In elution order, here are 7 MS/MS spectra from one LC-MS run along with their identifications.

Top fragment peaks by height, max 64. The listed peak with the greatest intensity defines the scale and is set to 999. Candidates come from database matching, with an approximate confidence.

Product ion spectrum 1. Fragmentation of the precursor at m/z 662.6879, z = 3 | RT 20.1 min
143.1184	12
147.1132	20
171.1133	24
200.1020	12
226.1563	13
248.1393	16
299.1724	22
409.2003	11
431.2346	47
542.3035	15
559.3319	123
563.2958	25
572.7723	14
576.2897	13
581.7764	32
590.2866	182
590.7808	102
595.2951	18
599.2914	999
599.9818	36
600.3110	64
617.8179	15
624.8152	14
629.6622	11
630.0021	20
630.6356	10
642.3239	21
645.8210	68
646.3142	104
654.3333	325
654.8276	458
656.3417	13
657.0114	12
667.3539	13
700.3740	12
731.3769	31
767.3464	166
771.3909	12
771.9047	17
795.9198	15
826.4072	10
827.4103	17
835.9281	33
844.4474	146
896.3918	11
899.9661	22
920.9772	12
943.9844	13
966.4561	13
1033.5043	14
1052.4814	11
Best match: VAQPKEVYRQQQQQQK
Reliability: 0.90
Marked peaks:
147.1132: y1
617.8179: y9^2+
667.3539: y10^2+
795.9198: y12^2+
844.4474: y13^2+
629.6622: y15^3+
171.1133: b2
299.1724: b3
642.3239: y5-NH3
835.9281: y13-NH3^2+
899.9661: y14-NH3^2+
143.1184: a2
657.0114: precursor-NH3^3+
630.0021: y15^3+ isotope

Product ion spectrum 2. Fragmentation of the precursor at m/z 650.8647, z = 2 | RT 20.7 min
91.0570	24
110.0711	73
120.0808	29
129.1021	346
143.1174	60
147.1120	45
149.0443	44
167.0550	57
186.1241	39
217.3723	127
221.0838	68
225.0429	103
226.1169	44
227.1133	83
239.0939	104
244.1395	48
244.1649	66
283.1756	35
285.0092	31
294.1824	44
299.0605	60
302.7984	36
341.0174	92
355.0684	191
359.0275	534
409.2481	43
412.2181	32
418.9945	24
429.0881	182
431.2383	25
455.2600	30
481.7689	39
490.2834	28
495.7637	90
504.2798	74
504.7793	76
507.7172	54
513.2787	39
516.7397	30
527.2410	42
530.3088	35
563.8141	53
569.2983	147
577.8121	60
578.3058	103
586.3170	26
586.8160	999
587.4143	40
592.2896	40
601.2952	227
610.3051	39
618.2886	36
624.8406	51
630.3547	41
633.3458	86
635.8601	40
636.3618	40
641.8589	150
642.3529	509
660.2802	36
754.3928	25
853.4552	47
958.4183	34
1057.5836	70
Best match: SRGSNLRVHFK
Reliability: 0.99
Marked peaks:
147.1120: y1
294.1824: y2
431.2383: y3
530.3088: y4
1057.5836: y9
244.1395: b2
504.2798: b9^2+
577.8121: b10^2+
129.1021: y1-H2O
513.2787: y4-NH3
227.1133: b2-NH3
754.3928: b7-NH3
853.4552: b8-NH3
495.7637: b9-NH3^2+
569.2983: b10-NH3^2+
641.8589: precursor-H2O^2+
642.3529: precursor-NH3^2+
110.0711: imm. H
120.0808: imm. F
504.7793: b9^2+ isotope

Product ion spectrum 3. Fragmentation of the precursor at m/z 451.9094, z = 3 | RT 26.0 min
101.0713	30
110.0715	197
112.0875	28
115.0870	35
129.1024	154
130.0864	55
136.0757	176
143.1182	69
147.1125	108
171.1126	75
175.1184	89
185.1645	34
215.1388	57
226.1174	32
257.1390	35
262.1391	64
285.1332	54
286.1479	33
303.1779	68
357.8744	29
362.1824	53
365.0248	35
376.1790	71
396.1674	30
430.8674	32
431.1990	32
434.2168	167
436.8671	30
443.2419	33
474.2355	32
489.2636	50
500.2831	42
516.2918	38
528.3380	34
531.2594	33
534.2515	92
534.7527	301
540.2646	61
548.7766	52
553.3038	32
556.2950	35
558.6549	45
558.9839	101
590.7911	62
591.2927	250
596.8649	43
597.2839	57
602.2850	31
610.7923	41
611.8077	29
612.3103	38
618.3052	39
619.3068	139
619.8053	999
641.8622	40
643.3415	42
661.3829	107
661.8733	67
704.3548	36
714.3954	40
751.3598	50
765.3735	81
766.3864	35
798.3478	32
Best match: LERTPNGPNIDK
Reliability: 0.90
Marked peaks:
147.1125: y1
262.1391: y2
489.2636: y4
643.3415: y6
556.2950: y10^2+
500.2831: b4
129.1024: y1-H2O
130.0864: y1-NH3
611.8077: y11-H2O^2+
612.3103: y11-NH3^2+
215.1388: a2
112.0875: imm. R-NH3

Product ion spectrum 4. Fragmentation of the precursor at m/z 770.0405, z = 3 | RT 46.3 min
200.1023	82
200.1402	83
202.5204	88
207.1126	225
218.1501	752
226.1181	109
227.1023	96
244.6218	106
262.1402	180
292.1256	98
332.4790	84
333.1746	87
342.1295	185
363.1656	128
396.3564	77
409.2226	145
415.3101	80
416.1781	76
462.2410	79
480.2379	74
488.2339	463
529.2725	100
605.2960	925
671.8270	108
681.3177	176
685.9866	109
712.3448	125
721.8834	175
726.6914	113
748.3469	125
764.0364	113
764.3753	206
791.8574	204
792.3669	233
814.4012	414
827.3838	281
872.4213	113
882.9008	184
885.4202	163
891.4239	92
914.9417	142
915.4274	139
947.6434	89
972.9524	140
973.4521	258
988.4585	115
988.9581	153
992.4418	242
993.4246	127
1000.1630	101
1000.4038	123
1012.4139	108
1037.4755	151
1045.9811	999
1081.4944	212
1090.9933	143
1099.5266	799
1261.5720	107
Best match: VREEEIEVDSRVADNSFDAK
Reliability: 0.90
Marked peaks:
218.1501: y2
333.1746: y3
480.2379: y4
681.3177: y6
605.2960: y11^2+
712.3448: y13^2+
885.4202: b7
1099.5266: b9
671.8270: b11^2+
814.4012: b14^2+
914.9417: b16^2+
988.4585: b17^2+
1045.9811: b18^2+
1081.4944: b19^2+
200.1402: y2-H2O
462.2410: y4-H2O
1037.4755: b18-NH3^2+
764.0364: precursor-H2O^3+
764.3753: precursor-NH3^3+
988.9581: b17^2+ isotope

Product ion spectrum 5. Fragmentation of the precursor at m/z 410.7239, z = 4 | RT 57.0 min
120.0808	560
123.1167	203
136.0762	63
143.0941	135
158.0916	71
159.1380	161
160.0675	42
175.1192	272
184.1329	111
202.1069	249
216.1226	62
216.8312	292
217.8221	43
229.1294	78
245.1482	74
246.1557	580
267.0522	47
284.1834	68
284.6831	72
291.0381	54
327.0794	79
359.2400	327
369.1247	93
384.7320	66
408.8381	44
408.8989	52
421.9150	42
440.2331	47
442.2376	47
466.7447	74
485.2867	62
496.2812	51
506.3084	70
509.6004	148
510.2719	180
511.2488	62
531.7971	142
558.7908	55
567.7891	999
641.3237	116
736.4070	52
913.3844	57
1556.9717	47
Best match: LVRSMRFEDFLAR
Reliability: 0.99
Marked peaks:
175.1192: y1
246.1557: y2
359.2400: y3
506.3084: y4
509.6004: y12^3+
510.2719: b8^2+
567.7891: b9^2+
641.3237: b10^2+
158.0916: y1-NH3
229.1294: y2-NH3
120.0808: imm. F

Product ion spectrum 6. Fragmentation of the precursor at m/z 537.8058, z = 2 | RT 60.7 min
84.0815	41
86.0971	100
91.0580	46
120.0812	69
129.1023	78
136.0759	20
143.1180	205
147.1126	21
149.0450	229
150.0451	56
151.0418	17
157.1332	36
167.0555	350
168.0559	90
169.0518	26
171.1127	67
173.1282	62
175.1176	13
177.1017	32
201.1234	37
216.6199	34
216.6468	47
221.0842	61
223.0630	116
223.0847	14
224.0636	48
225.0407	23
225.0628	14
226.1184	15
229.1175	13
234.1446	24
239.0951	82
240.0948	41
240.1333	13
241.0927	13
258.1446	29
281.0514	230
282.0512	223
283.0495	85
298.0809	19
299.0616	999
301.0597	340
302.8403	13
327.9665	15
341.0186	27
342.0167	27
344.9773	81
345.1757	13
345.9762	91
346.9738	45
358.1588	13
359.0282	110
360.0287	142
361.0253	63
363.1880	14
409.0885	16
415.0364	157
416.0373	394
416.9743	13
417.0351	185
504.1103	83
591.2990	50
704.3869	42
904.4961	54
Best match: AVSLIDLESK
Reliability: 0.90
Marked peaks:
147.1126: y1
234.1446: y2
363.1880: y3
591.2990: y5
704.3869: y6
904.4961: y8
171.1127: b2
258.1446: b3
129.1023: y1-H2O
345.1757: y3-H2O
240.1333: b3-H2O
143.1180: a2
84.0815: imm. K-NH3
86.0971: imm. L/I

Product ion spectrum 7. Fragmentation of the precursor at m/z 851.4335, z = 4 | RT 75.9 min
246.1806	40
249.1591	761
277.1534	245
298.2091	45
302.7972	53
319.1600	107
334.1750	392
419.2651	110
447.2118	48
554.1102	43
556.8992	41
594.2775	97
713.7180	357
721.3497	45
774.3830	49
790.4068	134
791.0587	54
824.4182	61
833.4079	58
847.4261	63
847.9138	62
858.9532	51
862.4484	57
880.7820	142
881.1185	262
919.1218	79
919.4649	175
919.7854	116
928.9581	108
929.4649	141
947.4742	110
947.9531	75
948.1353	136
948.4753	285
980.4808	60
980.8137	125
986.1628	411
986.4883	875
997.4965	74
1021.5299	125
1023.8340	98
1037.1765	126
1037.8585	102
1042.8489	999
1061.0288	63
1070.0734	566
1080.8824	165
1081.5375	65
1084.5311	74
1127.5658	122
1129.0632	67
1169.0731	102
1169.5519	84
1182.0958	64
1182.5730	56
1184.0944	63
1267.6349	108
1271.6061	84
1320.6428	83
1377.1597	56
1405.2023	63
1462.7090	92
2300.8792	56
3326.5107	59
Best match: YLGINSDGLVVGRSDAIGPREQWEPVFQDGK
Reliability: 0.90
Marked peaks:
319.1600: y3
447.2118: y4
594.2775: y5
790.4068: y7
919.4649: y8
928.9581: y16^2+
986.4883: y17^2+
791.0587: y21^3+
880.7820: y24^3+
919.1218: y25^3+
948.1353: y26^3+
1023.8340: y28^3+
1042.8489: y29^3+
277.1534: b2
334.1750: b3
1405.2023: b26^2+
986.1628: b27^3+
1127.5658: y20-H2O^2+
249.1591: a2
881.1185: y24^3+ isotope
929.4649: y16^2+ isotope
948.4753: y26^3+ isotope

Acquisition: Sample origin: Mus musculus. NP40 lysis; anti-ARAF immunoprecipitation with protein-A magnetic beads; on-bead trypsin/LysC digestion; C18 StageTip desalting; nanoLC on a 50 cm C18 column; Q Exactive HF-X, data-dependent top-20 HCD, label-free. Sample details: strain: NRAS-mutated mouse melanoma cells; material: cultured melanoma cells; medium: HAM F-12 with 10% fetal bovine serum; extract: anti-ARAF immunoprecipitation, on-bead tryptic digest. The sample was digested using trypsin. For these measurements the instrument was Q Exactive HF-X and fragmentation was done by HCD.